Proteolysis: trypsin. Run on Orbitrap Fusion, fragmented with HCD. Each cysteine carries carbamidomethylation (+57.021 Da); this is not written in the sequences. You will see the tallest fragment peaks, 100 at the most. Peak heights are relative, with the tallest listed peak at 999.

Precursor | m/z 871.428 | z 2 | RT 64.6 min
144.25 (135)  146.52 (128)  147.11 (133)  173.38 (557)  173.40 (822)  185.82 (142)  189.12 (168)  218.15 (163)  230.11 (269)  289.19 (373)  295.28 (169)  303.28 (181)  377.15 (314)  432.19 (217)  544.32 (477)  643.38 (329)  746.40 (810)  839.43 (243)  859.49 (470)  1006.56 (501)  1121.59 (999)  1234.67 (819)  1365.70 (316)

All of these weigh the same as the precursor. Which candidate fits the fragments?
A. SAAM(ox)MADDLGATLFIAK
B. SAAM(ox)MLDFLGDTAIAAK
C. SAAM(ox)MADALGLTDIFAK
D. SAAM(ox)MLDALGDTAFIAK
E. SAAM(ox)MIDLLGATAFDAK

Selected: B, SAAM(ox)MLDFLGDTAIAAK. Series b and y, matched ions: 6 for A, 11 for B, 6 for C, 8 for D and 8 for E.

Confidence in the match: confident
Labelled peaks:
  147.11 y1
  218.15 y2
  230.11 b3
  289.19 y3
  377.15 b4
  746.40 y8
  839.43 p-CH4SO^2+
  859.49 y9
  1006.56 y10
  1121.59 y11
  1234.67 y12
  1365.70 y13